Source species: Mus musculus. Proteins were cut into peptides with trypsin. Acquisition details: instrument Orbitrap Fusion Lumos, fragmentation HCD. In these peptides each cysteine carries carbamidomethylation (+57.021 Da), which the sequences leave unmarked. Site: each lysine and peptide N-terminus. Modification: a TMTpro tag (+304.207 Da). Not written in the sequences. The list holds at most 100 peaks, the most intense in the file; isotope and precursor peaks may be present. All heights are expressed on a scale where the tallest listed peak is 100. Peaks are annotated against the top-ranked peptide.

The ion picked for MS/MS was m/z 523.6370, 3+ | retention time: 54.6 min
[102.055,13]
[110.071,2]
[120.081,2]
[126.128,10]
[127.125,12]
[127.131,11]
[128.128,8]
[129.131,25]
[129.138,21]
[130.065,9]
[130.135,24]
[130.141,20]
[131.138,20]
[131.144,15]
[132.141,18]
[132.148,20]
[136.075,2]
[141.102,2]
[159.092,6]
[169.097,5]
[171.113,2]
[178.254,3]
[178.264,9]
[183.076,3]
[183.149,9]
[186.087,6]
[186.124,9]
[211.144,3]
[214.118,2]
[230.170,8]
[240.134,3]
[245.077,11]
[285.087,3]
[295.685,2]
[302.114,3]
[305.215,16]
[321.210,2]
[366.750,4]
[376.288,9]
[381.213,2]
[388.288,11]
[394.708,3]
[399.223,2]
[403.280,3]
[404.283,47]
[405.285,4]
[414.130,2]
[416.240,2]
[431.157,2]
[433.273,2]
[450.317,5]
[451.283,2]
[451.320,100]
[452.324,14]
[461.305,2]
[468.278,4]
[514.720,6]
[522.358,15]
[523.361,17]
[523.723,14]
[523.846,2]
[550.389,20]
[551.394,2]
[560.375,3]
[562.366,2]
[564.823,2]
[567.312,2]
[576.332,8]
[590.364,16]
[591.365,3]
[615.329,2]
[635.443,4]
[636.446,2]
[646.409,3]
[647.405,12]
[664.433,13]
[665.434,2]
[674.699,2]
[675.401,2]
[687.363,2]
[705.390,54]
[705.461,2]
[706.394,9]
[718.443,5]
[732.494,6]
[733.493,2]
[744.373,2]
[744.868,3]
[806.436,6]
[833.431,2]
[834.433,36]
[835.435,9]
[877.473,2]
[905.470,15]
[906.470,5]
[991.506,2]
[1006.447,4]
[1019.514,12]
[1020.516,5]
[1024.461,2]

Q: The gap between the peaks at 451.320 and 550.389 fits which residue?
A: Taking the difference yields 99.069, in agreement with valine (V), residue mass 99.068.

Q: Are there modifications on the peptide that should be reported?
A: Modifications to report: none.

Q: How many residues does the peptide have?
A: It has 8 residues.

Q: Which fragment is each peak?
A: y1 +K at 451.320 | y2 +V at 550.389 | y3 +N at 664.433 | b1 +V at 404.283 | b2 +W at 590.364 | b3 +D at 705.390 | b4 +E at 834.433 | b5 +A at 905.470 | b6 +N at 1019.514 | y3-NH3 at 647.405 | y4-NH3 at 718.443 | a1 at 376.288 | a2 at 562.366 | a4 at 806.436 | a5 at 877.473 | int AN at 186.087 | int NV-CO at 186.124 | int NV at 214.118 | int DE at 245.077 | int WD at 302.114 | int WDE at 431.157 | imm E at 102.055 | imm W at 159.092 | whole tag at 305.215 | reporter ion at 126.128 | reporter ion at 127.125 | reporter ion at 127.131 | reporter ion at 128.128 | reporter ion at 129.131 | reporter ion at 129.138 | reporter ion at 130.135 | reporter ion at 130.141 | reporter ion at 131.138 | reporter ion at 131.144 | reporter ion at 132.141 | reporter ion at 132.148 | b1 13C at 405.285 | y1 13C at 452.324 | y2 13C at 551.394 | b2 13C at 591.365 | y3 13C at 665.434 | b3 13C at 706.394 | b4 13C at 835.435 | b5 13C at 906.470 | b6 13C at 1020.516

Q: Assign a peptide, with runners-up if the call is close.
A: VWDEANVK - 0.99

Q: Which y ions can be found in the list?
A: y1, y2 and y3.